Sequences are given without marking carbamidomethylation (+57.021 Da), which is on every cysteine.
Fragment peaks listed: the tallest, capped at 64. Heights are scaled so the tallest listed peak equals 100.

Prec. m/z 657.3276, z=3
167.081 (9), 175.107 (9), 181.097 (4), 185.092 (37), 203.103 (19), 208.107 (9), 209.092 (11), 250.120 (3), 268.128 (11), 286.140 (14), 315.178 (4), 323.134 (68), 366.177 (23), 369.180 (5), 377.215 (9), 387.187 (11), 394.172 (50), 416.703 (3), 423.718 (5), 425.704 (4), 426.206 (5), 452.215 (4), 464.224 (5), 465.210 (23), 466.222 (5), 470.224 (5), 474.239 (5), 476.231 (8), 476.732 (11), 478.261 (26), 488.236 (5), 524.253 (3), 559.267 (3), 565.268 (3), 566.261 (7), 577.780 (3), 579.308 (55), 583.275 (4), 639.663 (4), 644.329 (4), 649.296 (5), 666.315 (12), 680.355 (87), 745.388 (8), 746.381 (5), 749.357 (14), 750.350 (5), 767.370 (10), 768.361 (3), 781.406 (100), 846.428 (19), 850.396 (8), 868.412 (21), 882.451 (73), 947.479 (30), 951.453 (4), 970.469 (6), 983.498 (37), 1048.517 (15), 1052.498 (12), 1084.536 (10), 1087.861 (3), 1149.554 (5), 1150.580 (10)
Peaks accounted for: {"781.406": "y7", "680.355": "y6", "882.451": "y8", "323.134": "b3-NH3", "579.308": "y5", "394.172": "b4-NH3", "185.092": "int(TT-H2O)", "983.498": "y9", "478.261": "y4", "465.210": "b5-NH3", "868.412": "b9-H2O", "203.103": "int(TT)", "666.315": "b7-H2O", "209.092": "b2-NH3", "767.370": "b8-H2O", "1084.536": "y10", "377.215": "y3", "175.107": "int(TT-CO)", "208.107": "b2-H2O", "566.261": "b6-NH3", "464.224": "b5-H2O", "565.268": "b6-H2O"}
Proposed sequence: QPNAATTTTTTTTTTTTTR (confidence 99%)
Elemental formula: C78H136N24O35
Monoisotopic mass: 1968.9600 Da
Precursor mass error: +0.5 ppm
Backbone bonds with an ion: 8 of 18
Source protein: Phosphoinositide phospholipase C (SMACR_07075, A0A8S8ZLH2)
Position in protein: 236-254
Stretches of unproven order: Q1-T9, T17-R19

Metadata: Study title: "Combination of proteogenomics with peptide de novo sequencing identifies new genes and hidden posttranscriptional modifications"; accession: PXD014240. The sample is from Sordaria macrospora. The proteins underwent trypsin digestion.